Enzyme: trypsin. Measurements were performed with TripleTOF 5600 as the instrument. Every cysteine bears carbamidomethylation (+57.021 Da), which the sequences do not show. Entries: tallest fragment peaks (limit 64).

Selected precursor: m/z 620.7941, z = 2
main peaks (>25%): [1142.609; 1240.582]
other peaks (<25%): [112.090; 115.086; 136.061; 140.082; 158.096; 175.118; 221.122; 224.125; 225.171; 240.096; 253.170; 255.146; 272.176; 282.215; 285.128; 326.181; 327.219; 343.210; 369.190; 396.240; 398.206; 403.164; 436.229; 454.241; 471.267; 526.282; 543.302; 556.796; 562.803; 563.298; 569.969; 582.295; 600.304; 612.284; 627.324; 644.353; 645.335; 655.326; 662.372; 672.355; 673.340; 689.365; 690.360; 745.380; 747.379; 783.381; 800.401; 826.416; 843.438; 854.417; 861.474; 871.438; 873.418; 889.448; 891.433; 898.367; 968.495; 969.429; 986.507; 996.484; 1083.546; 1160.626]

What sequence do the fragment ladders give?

Precursor record: m/z 620.7941 | charge 2+ | neutral mass 1239.574 Da.

Series: y; read from: C-terminus; start: water plus a proton (19.018):
y1 175.118: +156.100 = R
y2 272.176: +97.058 = P
y3 343.210: +71.034 = A
y4 471.267: +128.057 = Q
y5 600.304: +129.037 = E
y6 747.379: +147.075 = F
Taking the last y ion from MH+ leaves 493.20 = an unresolved gap

b ladder as read from the N-terminus, with a proton (1.007) as the base:
b? 327.219: +326.212 = an unresolved gap
b? 969.429: +642.210 = an unresolved gap
MH+ minus water minus the last b ion: 253.14 = a gap (could be P + R, in either order)

The complement of y 747.379 lies 166.99 from b 327.219: S(+79.97)

Result: <gap 326.212>S[Phospho]FEQAPR, incomplete where a mass is shown.

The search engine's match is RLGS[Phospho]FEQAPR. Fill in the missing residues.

326.212 = RLG (calculated 326.207)
Total: 1239.576 Da calculated, 1239.574 Da from the precursor.

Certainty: high
Peaks accounted for:
prec 1240.58
y2-NH3 255.15
y4 471.27
b6-H3PO4 672.36
y9-H3PO4 986.51
y8-H3PO4 873.42
b8-H3PO4 871.44
y2 272.18
b4-H3PO4 396.24
b7-H3PO4 800.40
y6 747.38
b5-H3PO4 543.30
y3 343.21
y1 175.12
b3 327.22
y3-NH3 326.18
b9-H3PO4 968.50
b2-NH3 253.17
y5 600.30
y1-NH3 158.10
prec-NH3++ 612.28
b7 898.37
b8-H3PO4++ 436.23
y4-NH3 454.24
y5-H2O 582.30
b8 969.43